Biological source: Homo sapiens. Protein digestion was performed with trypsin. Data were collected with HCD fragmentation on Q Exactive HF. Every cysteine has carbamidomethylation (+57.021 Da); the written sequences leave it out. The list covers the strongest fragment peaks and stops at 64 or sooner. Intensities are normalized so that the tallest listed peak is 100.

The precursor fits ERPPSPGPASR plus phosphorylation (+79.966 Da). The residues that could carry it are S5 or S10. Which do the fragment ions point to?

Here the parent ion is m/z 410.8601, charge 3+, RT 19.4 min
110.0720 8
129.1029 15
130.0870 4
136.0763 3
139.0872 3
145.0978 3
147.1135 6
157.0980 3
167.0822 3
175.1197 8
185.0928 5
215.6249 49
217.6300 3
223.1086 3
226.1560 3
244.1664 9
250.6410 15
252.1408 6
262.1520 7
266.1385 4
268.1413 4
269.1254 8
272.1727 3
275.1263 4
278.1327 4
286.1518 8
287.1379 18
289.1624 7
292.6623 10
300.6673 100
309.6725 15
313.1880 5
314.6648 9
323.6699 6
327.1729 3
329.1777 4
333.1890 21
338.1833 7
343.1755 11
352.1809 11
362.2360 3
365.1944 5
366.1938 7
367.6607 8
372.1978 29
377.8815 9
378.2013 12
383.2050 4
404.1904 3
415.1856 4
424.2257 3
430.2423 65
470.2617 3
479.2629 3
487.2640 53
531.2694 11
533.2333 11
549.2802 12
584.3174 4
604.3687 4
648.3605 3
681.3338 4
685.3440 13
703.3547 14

The position is S5, as in ERPPS(ph)PGPASR. With the modification on S5 there is a fit to y4²⁺ at 215.6249, y4 at 430.2423 and y5 at 487.2640; with it on S10 there is not.

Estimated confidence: 99%
Peak labels:
- y1, 175.1197
- y2, 262.1520
- y3, 333.1890
- y4, 430.2423
- y4²⁺, 215.6249
- y5, 487.2640
- y6, 584.3174
- y6²⁺, 292.6623
- b2, 286.1518
- b3, 383.2050
- y7-H3PO4²⁺, 327.1729
- y9-H3PO4²⁺, 424.2257
- b2-H2O, 268.1413
- b2-NH3, 269.1254
- b3-H2O, 365.1944
- b5-H3PO4, 549.2802
- b6-H3PO4²⁺, 323.6699
- b7-H3PO4, 703.3547
- b7-H3PO4²⁺, 352.1809
- parent-H3PO4³⁺, 378.2013